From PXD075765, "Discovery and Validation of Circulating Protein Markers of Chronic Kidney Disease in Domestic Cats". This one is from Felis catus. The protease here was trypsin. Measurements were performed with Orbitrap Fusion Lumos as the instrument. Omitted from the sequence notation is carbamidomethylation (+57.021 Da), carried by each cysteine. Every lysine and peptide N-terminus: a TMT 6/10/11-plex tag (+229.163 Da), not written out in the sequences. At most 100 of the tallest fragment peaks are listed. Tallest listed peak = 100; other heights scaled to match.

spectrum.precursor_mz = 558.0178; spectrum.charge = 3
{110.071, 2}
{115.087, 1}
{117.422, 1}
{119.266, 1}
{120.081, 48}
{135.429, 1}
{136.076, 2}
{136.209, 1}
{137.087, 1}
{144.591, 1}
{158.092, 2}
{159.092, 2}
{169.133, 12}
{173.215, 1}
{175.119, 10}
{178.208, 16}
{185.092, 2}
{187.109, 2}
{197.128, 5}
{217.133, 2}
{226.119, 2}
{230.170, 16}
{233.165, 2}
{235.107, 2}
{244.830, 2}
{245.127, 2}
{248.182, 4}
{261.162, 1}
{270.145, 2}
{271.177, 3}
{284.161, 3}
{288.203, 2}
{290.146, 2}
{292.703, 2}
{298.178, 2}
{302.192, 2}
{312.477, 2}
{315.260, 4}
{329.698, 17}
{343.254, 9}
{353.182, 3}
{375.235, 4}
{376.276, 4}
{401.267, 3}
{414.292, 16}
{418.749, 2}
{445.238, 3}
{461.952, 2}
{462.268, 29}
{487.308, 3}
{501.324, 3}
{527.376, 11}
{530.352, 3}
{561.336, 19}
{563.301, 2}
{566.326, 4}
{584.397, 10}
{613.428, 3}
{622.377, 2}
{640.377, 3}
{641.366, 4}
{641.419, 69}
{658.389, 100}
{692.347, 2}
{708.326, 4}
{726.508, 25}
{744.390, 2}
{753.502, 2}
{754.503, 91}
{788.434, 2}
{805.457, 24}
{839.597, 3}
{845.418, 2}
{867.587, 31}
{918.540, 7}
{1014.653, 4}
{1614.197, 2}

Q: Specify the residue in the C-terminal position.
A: Arginine (R).

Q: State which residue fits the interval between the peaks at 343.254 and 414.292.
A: The gap amounts to 71.038; the matching residue is alanine (A) at residue mass 71.037.

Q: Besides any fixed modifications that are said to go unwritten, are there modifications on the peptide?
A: Negative.

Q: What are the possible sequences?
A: IALGGLLFPVSSLR (secure, 99%)

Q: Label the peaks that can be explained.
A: 658.389 y6, 754.503 b6, 641.419 b5, 120.081 imm. F, 867.587 b7, 462.268 y4, 726.508 a6, 805.457 y7, 561.336 y5, 329.698 y6^2+, 230.170 tag ion, 414.292 b2, 169.133 internal PV-28, 527.376 b3, 584.397 b4, 175.119 y1, 343.254 b1, 918.540 y8, 197.128 internal PV, 641.366 y6-17, 375.235 y3, 315.260 a1, 1014.653 b8, 271.177 y2-17, 640.377 y6-18, 445.238 y4-17, 613.428 a5, 839.597 a7, 284.161 internal PVS, 245.127 internal FP, 217.133 internal FP-28, 158.092 y1-17, 233.165 internal LF-28, 788.434 y7-17, 288.203 y2, 187.109 internal VS, 261.162 internal LF

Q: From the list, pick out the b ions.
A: b1, b2, b3, b4, b5, b6, b7 and b8.

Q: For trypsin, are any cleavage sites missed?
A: No.